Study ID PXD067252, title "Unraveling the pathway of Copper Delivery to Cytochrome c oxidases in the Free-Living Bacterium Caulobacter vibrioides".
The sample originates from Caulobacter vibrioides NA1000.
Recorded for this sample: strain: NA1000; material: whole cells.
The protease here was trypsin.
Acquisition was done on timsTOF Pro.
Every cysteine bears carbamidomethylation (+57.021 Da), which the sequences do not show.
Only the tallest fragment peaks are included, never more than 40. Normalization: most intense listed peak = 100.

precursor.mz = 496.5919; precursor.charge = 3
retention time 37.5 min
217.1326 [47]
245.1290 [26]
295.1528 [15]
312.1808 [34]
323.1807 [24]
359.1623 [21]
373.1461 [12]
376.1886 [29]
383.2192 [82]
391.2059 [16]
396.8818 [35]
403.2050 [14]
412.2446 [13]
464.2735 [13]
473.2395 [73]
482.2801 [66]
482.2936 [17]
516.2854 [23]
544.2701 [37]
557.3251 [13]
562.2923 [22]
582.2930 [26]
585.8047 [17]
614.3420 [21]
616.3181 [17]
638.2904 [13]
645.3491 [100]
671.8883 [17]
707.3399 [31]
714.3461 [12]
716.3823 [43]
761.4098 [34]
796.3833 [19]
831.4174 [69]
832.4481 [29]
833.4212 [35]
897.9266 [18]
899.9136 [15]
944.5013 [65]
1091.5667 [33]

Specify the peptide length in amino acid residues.
The peptide has 13 residues.

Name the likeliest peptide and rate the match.
EVAPFIDAYVAHR [99%]

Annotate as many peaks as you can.
ion	m/z
int. PF-CO	217.1326
int. PF	245.1290
y2-NH3	295.1528
y2	312.1808
y5++	323.1807
int. FID	376.1886
y3	383.2192
y10+++	396.8818
y4-H2O	464.2735
int. PFID	473.2395
y4	482.2801
a5	516.2854
b5	544.2701
y10-H2O++	585.8047
y5	645.3491
int. PFIDAY	707.3399
y6	716.3823
y7	831.4174
y8	944.5013
y9	1091.5667